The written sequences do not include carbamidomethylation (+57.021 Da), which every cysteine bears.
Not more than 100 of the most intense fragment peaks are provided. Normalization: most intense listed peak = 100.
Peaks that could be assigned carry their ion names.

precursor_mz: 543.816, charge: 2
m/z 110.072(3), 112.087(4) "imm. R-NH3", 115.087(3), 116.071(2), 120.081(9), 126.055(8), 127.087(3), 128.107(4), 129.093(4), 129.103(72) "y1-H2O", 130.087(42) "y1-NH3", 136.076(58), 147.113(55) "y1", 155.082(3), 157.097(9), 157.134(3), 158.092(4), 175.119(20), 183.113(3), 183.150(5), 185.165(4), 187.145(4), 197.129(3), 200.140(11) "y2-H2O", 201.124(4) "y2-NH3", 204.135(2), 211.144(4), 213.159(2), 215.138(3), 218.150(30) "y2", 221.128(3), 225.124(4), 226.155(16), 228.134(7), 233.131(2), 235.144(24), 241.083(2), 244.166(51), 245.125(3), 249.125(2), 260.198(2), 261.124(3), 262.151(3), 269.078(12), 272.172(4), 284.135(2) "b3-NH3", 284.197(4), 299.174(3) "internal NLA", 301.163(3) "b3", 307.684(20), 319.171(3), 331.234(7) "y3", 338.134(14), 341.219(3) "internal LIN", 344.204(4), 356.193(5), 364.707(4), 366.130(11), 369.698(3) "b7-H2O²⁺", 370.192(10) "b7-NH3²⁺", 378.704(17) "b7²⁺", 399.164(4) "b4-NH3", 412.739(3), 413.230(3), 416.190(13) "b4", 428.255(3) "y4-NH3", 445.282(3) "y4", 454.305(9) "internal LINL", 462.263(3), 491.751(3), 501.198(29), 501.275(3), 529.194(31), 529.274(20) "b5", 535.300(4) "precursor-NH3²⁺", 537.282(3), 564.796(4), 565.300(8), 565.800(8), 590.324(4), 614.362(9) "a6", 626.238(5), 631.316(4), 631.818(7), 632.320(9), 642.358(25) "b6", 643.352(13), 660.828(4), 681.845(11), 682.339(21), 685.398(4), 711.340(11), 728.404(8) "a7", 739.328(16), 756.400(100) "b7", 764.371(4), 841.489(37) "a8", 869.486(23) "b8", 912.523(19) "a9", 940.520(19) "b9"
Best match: SGRDLINLAK
Assignment confidence: very strong, 99%
Modifications: none; Chemical formula: C46H83N15O15; Intensity explained: 49%; Cleavages seen: 7 of 9; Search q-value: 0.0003; Protein match: rRNA 2'-O-methyltransferase fibrillarin (FBL, P22087); Protein positions: 196-205; Protein's organism: Homo sapiens; Precursor neutral mass: 1085.617 Da; Residues the ladder does not order: S1-R3

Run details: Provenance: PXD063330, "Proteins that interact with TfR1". Taxonomy: Homo sapiens. Anti-Flag immunoprecipitation from Flag-TfR1 stably transfected cells; proteins separated on silver-stained gel, excised, destained, reduced (DTT), alkylated (iodoacetamide), trypsin digested overnight; nanoLC-MS/MS on Q Exactive. Sample details: material: cell lysate immunoprecipitate; genotype: stable Flag-TfR1 expression; treatment: anti-Flag pull-down (bait Flag-TfR1); extract: anti-Flag immunoprecipitation, gel-excised tryptic digest. Digestion of the proteins employed trypsin. The instrument in this experiment was Q Exactive; ions were fragmented by HCD.